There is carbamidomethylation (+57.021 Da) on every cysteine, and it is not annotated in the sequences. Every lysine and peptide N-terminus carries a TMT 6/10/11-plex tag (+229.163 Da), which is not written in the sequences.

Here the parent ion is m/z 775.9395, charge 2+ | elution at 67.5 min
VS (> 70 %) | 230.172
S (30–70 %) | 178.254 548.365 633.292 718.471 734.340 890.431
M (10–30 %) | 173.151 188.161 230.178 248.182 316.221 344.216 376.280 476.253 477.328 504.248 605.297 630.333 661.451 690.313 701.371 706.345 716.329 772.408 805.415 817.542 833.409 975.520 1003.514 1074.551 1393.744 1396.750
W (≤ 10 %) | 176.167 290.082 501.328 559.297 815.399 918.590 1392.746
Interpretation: NCETVGIATK
Chance of being right: 99%
Mods: only the fixed ones
Elemental formula: C60[13C]8H117N15[15N]2O21S
Calculated mass: 1549.8540 Da
Bond coverage: 9 of 9
Organism: Desulfitobacterium hafniense
Order taken from the database: none
Interpreted peaks:
230.17  cleaved tag
290.08  internal CE
316.22  a1
344.22  b1
376.28  y1
476.25  a2
477.33  y2
504.25  b2
548.37  y3
605.30  a3
633.29  b3
661.45  y4
706.35  a4
716.33  b4-H2O
718.47  y5
734.34  b4
805.42  a5
815.40  b5-H2O
817.54  y6
833.41  b5
890.43  b6
918.59  y7
975.52  a7
1003.51  b7
1074.55  b8

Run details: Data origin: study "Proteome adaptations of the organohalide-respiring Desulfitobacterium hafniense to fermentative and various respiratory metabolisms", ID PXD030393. This one is from Desulfitobacterium hafniense DCB-2. Experimental condition: strain: DCB-2; material: cells; extract: OFF-Gel peptide fraction; fraction: 07. Digestion was done with trypsin. Instrument: Orbitrap Fusion Lumos (fragmentation by HCD).